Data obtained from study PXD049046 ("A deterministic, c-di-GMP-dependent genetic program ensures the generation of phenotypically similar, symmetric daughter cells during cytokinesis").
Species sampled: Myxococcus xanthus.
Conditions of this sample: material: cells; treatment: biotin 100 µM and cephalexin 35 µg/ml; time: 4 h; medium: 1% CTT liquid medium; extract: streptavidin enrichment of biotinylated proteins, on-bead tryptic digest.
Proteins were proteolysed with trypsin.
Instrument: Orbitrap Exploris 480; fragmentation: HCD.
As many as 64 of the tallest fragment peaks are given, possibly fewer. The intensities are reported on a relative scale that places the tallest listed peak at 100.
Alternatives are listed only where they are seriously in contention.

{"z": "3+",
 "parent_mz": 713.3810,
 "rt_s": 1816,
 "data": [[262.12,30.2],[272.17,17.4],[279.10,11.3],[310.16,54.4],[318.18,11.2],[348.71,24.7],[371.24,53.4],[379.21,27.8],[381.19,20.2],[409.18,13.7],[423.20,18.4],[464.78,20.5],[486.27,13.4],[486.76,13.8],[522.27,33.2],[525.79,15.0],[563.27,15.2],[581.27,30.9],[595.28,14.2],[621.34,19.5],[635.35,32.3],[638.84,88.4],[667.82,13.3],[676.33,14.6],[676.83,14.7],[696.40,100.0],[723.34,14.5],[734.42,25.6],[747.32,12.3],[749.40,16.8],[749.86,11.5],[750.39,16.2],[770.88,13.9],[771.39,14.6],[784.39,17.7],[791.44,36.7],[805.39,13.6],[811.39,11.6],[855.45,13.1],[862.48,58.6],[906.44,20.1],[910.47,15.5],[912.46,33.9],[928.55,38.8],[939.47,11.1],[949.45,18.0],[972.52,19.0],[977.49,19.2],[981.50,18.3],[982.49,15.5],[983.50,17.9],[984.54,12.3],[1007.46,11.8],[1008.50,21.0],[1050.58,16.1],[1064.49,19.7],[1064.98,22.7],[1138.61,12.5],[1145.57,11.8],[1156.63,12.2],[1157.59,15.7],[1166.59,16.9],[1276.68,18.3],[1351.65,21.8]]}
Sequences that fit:
- DGHLVLVGAPEK[Biotin]PLDVRP - 0.90
Modified residues: biotinylation on K12 | Molecular formula: C96H156N26O27S | Theoretical neutral mass: 2137.1354 Da | Error: -6.6 ppm | Bond coverage: 11 of 17 | Observed mass: 2137.121 Da | Specificity: one end was not made by the enzyme
Fragment ions: y6 = 696.40; y9^2 = 638.84; b9 = 862.48; y3 = 371.24; b8 = 791.44; b5 = 522.27; b6 = 635.35; internal PEK[Biotin] = 581.27; b7 = 734.42; y6^2 = 348.71; internal PEK[Biotin]PLD = 906.44; b4 = 423.20; y9 = 1276.68; y2 = 272.17; y7 = 1050.58; internal PEK[Biotin]-18 = 563.27; y7^2 = 525.79; y4 = 486.27; b6^2 = 318.18